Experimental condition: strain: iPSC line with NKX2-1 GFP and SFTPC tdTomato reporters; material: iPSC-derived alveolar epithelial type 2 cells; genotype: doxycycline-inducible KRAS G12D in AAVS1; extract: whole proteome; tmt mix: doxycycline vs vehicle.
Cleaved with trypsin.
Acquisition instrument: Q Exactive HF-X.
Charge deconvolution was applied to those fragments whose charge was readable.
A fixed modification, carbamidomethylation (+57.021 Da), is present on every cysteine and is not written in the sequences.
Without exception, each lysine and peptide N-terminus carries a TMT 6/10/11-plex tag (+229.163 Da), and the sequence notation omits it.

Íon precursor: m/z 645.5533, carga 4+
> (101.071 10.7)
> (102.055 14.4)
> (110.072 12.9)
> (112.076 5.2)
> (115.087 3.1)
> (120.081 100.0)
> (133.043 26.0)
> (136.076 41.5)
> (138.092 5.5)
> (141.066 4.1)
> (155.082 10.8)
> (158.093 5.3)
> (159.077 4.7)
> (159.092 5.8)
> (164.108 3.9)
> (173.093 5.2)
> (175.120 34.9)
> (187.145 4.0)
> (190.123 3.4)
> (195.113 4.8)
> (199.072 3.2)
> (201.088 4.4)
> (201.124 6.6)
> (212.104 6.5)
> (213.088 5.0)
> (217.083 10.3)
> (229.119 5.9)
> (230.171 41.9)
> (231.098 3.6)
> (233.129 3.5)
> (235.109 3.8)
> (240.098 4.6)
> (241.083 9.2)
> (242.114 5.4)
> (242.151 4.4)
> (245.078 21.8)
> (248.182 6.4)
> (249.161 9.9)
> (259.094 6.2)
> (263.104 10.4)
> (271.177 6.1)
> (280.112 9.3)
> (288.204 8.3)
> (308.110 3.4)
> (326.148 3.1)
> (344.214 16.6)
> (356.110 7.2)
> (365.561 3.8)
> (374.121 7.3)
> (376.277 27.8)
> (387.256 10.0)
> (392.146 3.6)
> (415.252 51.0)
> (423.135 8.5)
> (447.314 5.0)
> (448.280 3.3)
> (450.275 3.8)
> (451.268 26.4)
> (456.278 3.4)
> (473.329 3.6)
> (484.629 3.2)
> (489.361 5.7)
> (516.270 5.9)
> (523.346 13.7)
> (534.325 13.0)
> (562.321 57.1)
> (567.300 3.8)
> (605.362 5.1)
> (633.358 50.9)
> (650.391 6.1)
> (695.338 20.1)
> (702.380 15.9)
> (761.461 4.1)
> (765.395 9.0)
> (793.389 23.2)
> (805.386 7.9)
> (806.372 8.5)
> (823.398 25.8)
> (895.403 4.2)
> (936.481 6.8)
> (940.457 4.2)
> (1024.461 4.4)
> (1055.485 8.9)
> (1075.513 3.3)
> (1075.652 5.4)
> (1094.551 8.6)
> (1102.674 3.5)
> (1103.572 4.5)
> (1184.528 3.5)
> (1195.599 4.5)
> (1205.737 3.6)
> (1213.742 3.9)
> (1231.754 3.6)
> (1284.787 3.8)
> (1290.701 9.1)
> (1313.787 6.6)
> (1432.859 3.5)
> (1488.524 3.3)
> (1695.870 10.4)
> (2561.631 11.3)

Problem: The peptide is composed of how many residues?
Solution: 20 residues in total.

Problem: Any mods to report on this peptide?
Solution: Negative.

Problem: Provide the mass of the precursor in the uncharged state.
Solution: Take the m/z, subtract 1.00728, multiply what remains by 4, and you get 2578.184 Da.

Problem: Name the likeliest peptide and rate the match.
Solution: NAFACFDEEATGTIQEDYLR
Estimated confidence: almost certain

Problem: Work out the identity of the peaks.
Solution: y1 = 175.12; y2 = 288.20; y3 = 451.27; y5 = 695.34; y6 = 823.40; y7 = 936.48; y9 = 1094.55; y10 = 1195.60; b1 = 344.21; b2 = 415.25; b3 = 562.32; b4 = 633.36; b5 = 793.39; b6 = 940.46; b7 = 1055.49; b8 = 1184.53; y1-17 = 158.09; y2-17 = 271.18; y6-18 = 805.39; y6-17 = 806.37; a2 = 387.26; a3 = 534.33; a4 = 605.36; a5 = 765.40; int TG-18 = 141.07; int AT-18 = 155.08; int TG = 159.08; int AT = 173.09; int EA = 201.09; int DE-28 = 217.08; int EE-28 = 231.10; int FD-28 = 235.11; int EE-18 = 241.08; int IQ = 242.15; int DE = 245.08; int EE = 259.09; int FD = 263.10; int CF-28 = 280.11; int CF = 308.11; int DEE-18 = 356.11; int DEE = 374.12; int FDE = 392.15; int CFD = 423.14; imm. Q = 101.07; imm. E = 102.06; imm. F = 120.08; imm. C(cam) = 133.04; imm. Y = 136.08; cleaved tag = 230.17

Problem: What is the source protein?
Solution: Myosin regulatory light chain 12A (MYL12A, P19105), residues 104 to 123 (not unique: other genes encoding it, 1).

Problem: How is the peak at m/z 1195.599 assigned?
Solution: The peak at m/z 1195.599 is assigned to y10, which represents the last 10 residues (TGTIQEDYLR), charge 1+.

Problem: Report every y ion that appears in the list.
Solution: y1, y2, y3, y5, y6, y7, y9 and y10.